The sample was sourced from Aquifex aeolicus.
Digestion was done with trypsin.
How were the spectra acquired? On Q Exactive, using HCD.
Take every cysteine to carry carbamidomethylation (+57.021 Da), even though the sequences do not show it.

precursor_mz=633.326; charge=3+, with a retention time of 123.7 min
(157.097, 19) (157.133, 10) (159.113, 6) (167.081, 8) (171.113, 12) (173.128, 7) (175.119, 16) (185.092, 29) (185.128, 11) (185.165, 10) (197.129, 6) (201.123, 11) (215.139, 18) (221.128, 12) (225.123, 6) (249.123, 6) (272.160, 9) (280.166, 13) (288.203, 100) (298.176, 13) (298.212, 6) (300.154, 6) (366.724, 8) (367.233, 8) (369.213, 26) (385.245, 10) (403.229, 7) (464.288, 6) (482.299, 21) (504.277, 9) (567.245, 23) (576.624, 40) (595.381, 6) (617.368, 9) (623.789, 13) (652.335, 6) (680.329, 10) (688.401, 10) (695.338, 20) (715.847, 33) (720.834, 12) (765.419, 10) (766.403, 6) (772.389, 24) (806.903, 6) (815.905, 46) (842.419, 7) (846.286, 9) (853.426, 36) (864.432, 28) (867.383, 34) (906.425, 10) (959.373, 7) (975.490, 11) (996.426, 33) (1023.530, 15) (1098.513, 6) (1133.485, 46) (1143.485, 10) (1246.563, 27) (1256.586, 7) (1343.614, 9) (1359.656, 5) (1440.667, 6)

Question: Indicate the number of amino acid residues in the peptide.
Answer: A total of 17 residues.

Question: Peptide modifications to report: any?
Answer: No.

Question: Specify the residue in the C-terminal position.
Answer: R, that is, arginine.

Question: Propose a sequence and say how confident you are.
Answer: GIPSIAIIHEGDYEDIR - 99%

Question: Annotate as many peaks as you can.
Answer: 175.119 -> y1, 288.203 -> y2, 403.229 -> y3, 695.338 -> y5, 867.383 -> y7, 996.426 -> y8, 1133.485 -> y9, 567.245 -> y9^2+, 1246.563 -> y10, 623.789 -> y10^2+, 1359.656 -> y11, 680.329 -> y11^2+, 715.847 -> y12^2+, 772.389 -> y13^2+, 815.905 -> y14^2+, 864.432 -> y15^2+, 576.624 -> y15^3+, 171.113 -> b2, 806.903 -> y14-18^2+, 853.426 -> b16-18^2+, 157.097 -> int(PS-28), 157.133 -> int(IA-28), 167.081 -> int(PS-18), 173.128 -> int(SI-28), 185.092 -> int(PS), 185.128 -> int(IA), 201.123 -> int(SI), 272.160 -> int(SIA), 280.166 -> int(IPS-18), 298.176 -> int(IPS), 298.212 -> int(IAI), 369.213 -> int(PSIA), 385.245 -> int(SIAI), 482.299 -> int(PSIAI), 595.381 -> int(PSIAII)